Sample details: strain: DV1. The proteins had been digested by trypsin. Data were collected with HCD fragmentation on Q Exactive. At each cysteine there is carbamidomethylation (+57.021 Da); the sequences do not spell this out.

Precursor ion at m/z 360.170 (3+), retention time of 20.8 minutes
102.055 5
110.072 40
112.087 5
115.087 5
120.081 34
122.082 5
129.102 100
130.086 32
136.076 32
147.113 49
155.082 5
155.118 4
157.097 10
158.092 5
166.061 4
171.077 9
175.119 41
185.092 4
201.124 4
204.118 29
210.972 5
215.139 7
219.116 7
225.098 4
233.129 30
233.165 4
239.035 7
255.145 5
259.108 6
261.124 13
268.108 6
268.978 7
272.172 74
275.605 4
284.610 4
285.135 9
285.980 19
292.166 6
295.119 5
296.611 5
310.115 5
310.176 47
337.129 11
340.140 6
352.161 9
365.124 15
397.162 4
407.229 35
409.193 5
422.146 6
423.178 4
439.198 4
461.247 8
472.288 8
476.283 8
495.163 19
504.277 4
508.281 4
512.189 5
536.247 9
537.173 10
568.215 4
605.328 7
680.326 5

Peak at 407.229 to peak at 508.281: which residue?
A gap of 101.052 fits threonine (T), residue mass 101.048.

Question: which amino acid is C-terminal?
It is lysine (K).

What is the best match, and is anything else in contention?
NFHGDTPYK, 0.99

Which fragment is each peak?
110.07,Imm-H
120.08,Imm-F
129.10,y1-H2O
130.09,y1-NH3
136.08,Imm-Y
147.11,y1
204.12,y3++
292.17,y2-H2O
310.12,int. HGD
310.18,y2
407.23,y3
409.19,y7++
508.28,y4
680.33,y6

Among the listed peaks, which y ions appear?
y1, y2, y3, y4, y6 and y7.

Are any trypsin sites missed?
No, none.

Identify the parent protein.
Calreticulin (BOX15_Mlig004264g3, A0A267FN87), residues 120 to 128.